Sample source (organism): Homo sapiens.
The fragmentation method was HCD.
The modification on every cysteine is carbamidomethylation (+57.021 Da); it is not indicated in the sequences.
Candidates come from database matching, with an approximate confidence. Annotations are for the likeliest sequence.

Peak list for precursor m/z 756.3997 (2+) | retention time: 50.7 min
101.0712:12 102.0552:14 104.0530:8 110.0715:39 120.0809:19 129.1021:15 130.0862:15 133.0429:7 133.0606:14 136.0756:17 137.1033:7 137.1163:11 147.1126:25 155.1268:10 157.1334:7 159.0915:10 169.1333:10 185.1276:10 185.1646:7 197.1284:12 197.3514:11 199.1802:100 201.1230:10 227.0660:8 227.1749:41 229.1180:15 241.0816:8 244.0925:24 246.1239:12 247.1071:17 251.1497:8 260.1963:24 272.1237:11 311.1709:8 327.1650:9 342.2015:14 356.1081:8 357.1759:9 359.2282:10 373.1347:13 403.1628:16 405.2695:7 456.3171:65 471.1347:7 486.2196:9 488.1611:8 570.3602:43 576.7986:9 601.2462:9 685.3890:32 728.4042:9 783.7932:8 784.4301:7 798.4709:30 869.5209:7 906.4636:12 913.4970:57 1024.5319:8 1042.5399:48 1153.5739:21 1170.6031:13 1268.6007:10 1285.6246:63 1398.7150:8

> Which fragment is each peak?
147.1126 (y1 +K); 260.1963 (y2 +L); 456.3171 (y4 +PV); 570.3602 (y5 +N); 685.3890 (y6 +D); 798.4709 (y7 +L); 913.4970 (y8 +D); 1042.5399 (y9 +E); 1170.6031 (y10 +Q); 1285.6246 (y11 +D); 1398.7150 (y12 +L); 227.1749 (b2 +IL); 342.2015 (b3 +D); 129.1021 (y1-H2O); 130.0862 (y1-NH3); 1024.5319 (y9-H2O); 1153.5739 (y10-NH3); 576.7986 (y10-H2O²⁺); 1268.6007 (y11-NH3); 199.1802 (a2); 169.1333 (int PV-CO); 197.1284 (int PV); 201.1230 (int LD-CO); 229.1180 (int LD); 244.0925 (int DQ); 311.1709 (int NPV); 357.1759 (int LDQ); 373.1347 (int DQE); 486.2196 (int LDQE); 488.1611 (int DQED); 101.0712 (Imm-Q); 102.0552 (Imm-E)

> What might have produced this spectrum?
- ILDQEDLDNPVLK	99%

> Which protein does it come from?
Ankyrin repeat and KH domain-containing protein 1 (ANKHD1, Q8IWZ3), residues 107 to 119.

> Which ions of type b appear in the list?
b2 and b3.